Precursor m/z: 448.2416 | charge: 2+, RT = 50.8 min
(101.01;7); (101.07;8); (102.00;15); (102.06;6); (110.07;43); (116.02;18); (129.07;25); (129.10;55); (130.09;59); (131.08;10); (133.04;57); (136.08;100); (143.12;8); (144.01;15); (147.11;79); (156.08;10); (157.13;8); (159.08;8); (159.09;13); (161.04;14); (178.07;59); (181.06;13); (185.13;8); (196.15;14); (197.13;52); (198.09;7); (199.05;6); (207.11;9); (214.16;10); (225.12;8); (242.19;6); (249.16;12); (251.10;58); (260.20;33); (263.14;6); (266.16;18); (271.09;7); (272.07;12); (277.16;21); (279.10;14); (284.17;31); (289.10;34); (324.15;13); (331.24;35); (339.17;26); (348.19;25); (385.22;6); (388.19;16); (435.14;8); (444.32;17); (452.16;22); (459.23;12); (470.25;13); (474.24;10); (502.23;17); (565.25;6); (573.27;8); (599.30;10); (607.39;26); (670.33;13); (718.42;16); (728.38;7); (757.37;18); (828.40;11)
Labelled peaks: y1+ +K 147.11; y2+ +L 260.20; y3+ +A 331.24; y4+ +L 444.32; y5+ +Y 607.39; b2+ +C[+57.0215]Q 289.10; b3+ +Y 452.16; b4+ +L 565.25; y1-H2O+ 129.10; y1-NH3+ 130.09; y2-H2O+ 242.19; y6-NH3+ 718.42; b2-H2O+ 271.09; b2-NH3+ 272.07; b3-NH3+ 435.14; a1+ 133.04; int YLA 348.19; imm Q 101.07; imm Y 136.08
Possible identities:
* C[+57.0215]QYLALK (high)
Precursor mass error: +5.9 ppm
Intensity explained: 45%
Backbone bonds with an ion: 5 of 6
Source protein: Uncharacterized protein (CAALFM_C105190CA, A0A1D8PDI1)
Order not shown by the fragments: C1-Q2

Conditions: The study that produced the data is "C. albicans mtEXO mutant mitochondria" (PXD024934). Species sampled: Candida albicans. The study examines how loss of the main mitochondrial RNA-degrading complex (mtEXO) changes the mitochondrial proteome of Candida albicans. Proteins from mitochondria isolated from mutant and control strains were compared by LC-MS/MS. Sample details: material: isolated mitochondria; extract: FASP trypsin digest. The sample was digested using trypsin. Recorded with HCD fragmentation (instrument: LTQ Orbitrap Elite).